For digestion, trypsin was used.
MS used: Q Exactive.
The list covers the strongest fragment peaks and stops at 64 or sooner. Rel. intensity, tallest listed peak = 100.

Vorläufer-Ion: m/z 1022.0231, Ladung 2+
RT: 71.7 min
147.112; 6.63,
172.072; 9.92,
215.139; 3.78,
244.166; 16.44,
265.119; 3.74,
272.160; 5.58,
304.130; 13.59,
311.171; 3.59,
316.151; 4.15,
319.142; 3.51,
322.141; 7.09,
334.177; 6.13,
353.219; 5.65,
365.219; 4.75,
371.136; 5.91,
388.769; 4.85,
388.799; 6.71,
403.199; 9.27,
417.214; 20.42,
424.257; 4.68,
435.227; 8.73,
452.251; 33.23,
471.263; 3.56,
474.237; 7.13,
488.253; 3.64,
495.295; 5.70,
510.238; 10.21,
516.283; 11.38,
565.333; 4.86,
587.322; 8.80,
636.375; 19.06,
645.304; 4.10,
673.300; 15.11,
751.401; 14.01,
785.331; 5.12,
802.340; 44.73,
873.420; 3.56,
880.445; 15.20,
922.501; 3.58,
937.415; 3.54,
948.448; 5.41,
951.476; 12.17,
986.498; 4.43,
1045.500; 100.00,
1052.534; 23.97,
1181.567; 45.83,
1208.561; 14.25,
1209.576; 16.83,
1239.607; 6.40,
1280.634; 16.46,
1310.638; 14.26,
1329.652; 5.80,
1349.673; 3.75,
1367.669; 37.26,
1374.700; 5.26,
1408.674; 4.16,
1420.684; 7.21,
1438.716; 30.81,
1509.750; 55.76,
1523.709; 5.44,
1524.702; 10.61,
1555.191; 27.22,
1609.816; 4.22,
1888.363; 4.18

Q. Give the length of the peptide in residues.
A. The peptide is 20 residues long.

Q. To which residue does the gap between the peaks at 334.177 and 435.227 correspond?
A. A residue mass of 101.048, that of threonine (T), matches the observed gap of 101.050.

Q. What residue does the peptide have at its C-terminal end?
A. Lysine (K).

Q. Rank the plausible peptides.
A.
- LGYTVAASVETAEDAISFAK: firm, 99%

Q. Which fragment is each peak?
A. y1 147.112, int YT 265.119, int TVA 272.160, int GYT-H2O 304.130, int SVE 316.151, int GYT 322.141, b3 334.177, y3 365.219, b4-H2O 417.214, b4 435.227, y4 452.251, b5-H2O 516.283, y5 565.333, b6-H2O 587.322, y6 636.375, y7 751.401, y8 880.445, y9 951.476, y10 1052.534, y11 1181.567, y12 1280.634, y13-H2O 1349.673, y13 1367.669, y14-H2O 1420.684, y14 1438.716, y15 1509.750

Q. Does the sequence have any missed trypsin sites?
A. No missed sites.

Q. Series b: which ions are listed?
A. b3 and b4.

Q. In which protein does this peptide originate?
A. Response regulator (FUT82_13040, A0A0B7GU24, Treponema phagedenis), residues 31 to 50.

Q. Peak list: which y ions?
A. y1, y3, y4, y5, y6, y7, y8, y9, y10, y11, y12, y13, y14 and y15.